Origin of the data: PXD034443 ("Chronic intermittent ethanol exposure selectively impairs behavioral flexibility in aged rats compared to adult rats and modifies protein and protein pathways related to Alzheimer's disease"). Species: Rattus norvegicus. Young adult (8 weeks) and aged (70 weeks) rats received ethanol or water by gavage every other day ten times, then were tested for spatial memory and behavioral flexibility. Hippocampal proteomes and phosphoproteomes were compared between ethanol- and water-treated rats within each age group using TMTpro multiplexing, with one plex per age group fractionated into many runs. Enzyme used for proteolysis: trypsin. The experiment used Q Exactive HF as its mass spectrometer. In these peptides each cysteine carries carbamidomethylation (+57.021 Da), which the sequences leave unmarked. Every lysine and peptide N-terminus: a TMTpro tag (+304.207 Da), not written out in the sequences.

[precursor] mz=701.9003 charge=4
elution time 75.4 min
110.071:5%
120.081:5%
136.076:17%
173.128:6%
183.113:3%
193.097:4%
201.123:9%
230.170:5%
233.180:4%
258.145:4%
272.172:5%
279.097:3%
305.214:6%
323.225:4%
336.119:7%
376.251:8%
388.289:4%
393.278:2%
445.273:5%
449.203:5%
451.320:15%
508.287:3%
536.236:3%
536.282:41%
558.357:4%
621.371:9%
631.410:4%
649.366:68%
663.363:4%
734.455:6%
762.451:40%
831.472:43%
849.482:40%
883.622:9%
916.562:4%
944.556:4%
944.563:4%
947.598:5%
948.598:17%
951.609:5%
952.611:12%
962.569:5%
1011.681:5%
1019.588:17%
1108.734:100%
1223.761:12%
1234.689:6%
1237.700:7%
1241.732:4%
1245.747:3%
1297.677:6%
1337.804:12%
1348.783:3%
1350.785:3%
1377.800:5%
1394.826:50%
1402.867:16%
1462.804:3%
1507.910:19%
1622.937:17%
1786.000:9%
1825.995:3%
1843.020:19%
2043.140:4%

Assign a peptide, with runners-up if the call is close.
ACLISLGYDIGNDPQKK [99%]

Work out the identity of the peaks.
y1 (451.320), y2 (883.622), y3 (1011.681), y4 (1108.734), y5 (1223.761), y6 (1337.804), y7 (1394.826), y8 (1507.910), y9 (1622.937), y10 (1786.000), y11 (1843.020), y13 (2043.140), b1 (376.251), b2 (536.282), b3 (649.366), b4 (762.451), b5 (849.482), b6 (962.569), b7 (1019.588), b9 (1297.677), y7-NH3 (1377.800), y11-NH3 (1825.995), b5-H2O (831.472), b6-H2O (944.556), a2 (508.287), a3 (621.371), a4 (734.455), int. IS-CO (173.128), int. IS-H2O (183.113), int. IS (201.123), int. SLG (258.145), int. YD (279.097), int. GYD (336.119), int. LGYD (449.203), Imm-Y (136.076), cleaved tag (305.214)